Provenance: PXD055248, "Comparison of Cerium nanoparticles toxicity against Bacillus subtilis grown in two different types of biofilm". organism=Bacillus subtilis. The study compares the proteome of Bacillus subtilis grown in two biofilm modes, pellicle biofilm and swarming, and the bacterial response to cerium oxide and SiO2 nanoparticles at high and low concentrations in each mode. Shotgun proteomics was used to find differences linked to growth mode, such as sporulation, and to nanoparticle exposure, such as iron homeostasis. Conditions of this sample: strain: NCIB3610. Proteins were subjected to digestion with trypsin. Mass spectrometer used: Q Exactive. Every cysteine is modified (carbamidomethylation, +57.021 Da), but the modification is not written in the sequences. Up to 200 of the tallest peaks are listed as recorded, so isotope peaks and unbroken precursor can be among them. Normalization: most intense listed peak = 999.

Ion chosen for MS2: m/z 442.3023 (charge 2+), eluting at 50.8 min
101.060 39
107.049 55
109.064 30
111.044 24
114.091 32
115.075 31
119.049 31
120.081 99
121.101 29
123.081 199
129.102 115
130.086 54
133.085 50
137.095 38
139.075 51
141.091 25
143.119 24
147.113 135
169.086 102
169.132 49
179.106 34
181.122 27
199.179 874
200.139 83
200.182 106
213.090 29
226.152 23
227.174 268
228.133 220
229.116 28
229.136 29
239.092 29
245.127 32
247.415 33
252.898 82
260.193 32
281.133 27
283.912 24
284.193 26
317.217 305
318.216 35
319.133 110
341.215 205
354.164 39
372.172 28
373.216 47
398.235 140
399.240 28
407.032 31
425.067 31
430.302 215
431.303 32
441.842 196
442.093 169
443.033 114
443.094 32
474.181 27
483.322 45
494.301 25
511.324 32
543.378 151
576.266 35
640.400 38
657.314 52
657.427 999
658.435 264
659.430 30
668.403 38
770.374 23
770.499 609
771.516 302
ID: ILNLLGLK
How sure: firm
Not ruled out: nothing close
PTMs: none | Elemental formula: C42H78N10O10 | Taxon: Bacillus subtilis | Observed mass: 882.590 Da | Residues whose order the peaks leave open: none
Ion assignments:
657.427,y6
199.179,a2
770.499,y7
317.217,y3
227.174,b2
658.435,y6 M+1
228.133,int LN
430.302,y4
341.215,b3
543.378,y5
398.235,int NLLG
147.113,y1
129.102,y1-H2O
200.182,a2 M+1
200.139,int LN-CO
130.086,y1-NH3
640.400,y6-NH3
431.303,y4 M+1
260.193,y2
229.136,int LN M+1
399.240,int NLLG M+1
284.193,int LLG